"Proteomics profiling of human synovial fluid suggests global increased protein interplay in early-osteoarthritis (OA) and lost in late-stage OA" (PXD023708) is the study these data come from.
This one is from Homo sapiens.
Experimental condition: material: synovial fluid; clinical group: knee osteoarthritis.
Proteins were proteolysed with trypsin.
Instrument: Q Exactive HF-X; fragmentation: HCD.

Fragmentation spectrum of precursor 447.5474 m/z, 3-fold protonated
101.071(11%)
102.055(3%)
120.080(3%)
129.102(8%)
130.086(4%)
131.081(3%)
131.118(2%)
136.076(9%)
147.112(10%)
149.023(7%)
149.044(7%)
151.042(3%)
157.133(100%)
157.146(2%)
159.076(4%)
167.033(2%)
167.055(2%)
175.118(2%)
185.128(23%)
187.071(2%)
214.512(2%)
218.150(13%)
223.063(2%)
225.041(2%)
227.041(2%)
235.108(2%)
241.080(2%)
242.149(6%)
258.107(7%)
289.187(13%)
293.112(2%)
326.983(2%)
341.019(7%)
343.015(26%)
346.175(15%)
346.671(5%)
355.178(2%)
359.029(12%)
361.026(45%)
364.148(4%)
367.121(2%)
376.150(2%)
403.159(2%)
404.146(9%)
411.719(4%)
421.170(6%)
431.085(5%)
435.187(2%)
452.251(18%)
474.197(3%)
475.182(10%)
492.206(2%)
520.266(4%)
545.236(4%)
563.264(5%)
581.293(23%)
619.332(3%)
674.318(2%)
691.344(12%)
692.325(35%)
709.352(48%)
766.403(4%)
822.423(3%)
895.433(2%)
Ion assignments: imm(E) at 102.055, imm(F) at 120.080, a2 at 131.081, b2 at 159.076, y1 at 175.118, y3 at 520.266, y4 at 619.332, y5 at 766.403, y6 at 895.433
Top candidate: TGESAEFVC[Carbamidomethyl]K[Carbamidomethyl]R [0.40]
Measured neutral mass: 1339.620 Da